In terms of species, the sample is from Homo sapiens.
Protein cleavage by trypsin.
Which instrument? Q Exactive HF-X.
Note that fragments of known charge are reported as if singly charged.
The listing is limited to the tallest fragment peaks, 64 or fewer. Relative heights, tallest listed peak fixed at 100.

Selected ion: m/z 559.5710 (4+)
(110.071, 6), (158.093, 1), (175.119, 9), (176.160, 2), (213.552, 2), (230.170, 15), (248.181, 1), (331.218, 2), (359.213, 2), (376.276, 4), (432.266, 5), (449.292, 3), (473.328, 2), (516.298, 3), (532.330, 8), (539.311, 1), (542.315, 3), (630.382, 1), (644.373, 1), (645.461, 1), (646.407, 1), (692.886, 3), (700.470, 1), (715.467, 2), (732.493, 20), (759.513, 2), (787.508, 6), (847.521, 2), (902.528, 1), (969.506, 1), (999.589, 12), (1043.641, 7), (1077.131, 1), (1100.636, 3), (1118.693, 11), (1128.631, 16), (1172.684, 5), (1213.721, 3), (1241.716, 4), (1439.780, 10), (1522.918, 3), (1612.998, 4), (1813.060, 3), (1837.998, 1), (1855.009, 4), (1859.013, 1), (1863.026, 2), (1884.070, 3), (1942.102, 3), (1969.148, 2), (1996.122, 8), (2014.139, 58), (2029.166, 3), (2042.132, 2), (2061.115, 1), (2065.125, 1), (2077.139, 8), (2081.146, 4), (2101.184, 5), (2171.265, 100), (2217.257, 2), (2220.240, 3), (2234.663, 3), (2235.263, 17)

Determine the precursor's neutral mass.
Applying (m/z − 1.00728) × 4 yields 2234.255 Da.

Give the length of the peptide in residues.
Length: 13 residues.

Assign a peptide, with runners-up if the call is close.
(tmt)-EAK(tmt)PDELM(ox)DSK(tmt)LR 98%

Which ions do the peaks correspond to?
| m/z | ion |
|---|---|
| 158.093 | y(1)-NH3 |
| 175.119 | y(1) |
| 230.170 | whole tag |
| 331.218 | a(1) |
| 359.213 | b(1) |
| 645.461 | y(3) |
| 715.467 | y(4)-NH3 |
| 732.493 | y(4) |
| 759.513 | a(3) |
| 787.508 | b(3) |
| 847.521 | y(5) |
| 999.589 | b(5) |
| 1043.641 | y(7)-CH4SO |
| 1100.636 | a(6) |
| 1128.631 | b(6) |
| 1172.684 | y(8)-CH4SO |
| 1213.721 | a(7) |
| 1241.716 | b(7) |
| 1439.780 | b(9)-CH4SO |
| 1813.060 | y(12)-CH4SO |
| 1884.070 | b(11)-CH4SO |
| 2235.263 | precursor |

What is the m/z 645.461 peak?
For m/z 645.461, the assignment is y(3): the last 3 residues (KLR), charge 1+.

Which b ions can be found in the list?
b1, b3, b5, b6 and b7.

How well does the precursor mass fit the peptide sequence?
The m/z should be 559.5710 in theory, so the error is 0.0 ppm.

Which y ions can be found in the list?
y1, y3, y4 and y5.